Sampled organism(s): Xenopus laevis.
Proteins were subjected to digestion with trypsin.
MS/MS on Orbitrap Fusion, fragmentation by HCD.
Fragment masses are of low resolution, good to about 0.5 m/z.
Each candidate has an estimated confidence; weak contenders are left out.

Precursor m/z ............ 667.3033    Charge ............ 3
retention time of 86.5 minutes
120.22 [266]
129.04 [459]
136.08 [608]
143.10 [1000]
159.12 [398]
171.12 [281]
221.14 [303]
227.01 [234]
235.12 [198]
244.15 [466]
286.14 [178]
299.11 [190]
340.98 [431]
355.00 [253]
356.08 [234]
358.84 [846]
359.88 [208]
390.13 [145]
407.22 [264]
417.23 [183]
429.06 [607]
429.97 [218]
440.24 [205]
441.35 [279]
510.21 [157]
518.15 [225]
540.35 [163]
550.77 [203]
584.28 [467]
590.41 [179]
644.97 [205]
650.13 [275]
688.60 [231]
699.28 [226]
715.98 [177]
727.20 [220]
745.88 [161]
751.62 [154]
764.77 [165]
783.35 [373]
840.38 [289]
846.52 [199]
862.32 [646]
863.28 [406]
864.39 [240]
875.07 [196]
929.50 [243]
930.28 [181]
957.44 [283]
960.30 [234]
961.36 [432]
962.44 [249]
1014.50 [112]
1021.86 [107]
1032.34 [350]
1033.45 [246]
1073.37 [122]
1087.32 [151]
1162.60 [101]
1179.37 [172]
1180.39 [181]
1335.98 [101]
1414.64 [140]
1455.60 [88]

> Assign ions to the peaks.
* 390.13 = y4
* 584.28 = y6 +GH
* 699.28 = y7 +D
* 862.32 = y8 +Y
* 961.36 = y9 +V
* 1032.34 = y10 +A
* 1179.37 = y11 +F
* 590.41 = y11(2+)
* 171.12 = b2 +GL
* 286.14 = b3 +D
* 510.21 = y5-NH3
* 1455.60 = b13-H2O
* 143.10 = a2
* 136.08 = immonium Y
* 159.12 = immonium W
* 863.28 = y8 M+1
* 962.44 = y9 M+1
* 1033.45 = y10 M+1

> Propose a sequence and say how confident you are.
GLDDWSFFAVYDGHAGSR
Probability correct: 99%
Next best: nothing close